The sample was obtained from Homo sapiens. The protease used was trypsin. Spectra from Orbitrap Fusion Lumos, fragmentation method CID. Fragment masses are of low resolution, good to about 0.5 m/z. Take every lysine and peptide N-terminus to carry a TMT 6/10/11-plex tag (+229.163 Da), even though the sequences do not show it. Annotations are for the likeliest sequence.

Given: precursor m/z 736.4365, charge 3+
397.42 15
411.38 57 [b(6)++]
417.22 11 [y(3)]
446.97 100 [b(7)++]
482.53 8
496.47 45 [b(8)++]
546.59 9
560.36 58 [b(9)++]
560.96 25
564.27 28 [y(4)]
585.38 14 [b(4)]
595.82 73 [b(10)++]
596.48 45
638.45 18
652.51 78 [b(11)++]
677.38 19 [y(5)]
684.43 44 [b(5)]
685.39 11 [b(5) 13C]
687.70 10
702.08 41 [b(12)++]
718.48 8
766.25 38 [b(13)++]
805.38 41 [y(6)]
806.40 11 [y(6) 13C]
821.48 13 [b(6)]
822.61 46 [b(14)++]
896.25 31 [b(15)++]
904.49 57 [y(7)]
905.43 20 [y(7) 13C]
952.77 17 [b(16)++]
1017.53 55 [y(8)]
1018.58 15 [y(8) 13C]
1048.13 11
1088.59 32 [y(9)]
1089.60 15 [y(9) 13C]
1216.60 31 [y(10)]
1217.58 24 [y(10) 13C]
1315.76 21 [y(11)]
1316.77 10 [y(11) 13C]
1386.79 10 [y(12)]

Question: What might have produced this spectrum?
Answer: IGGQVHAVQALVQLFLER
Est. probability: 0.99

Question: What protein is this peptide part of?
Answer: Wings apart-like protein homolog (WAPL, Q7Z5K2), residues 1026 to 1043.

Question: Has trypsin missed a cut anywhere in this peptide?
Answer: Missed sites: 0.

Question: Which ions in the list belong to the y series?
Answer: y3, y4, y5, y6, y7, y8, y9, y10, y11 and y12.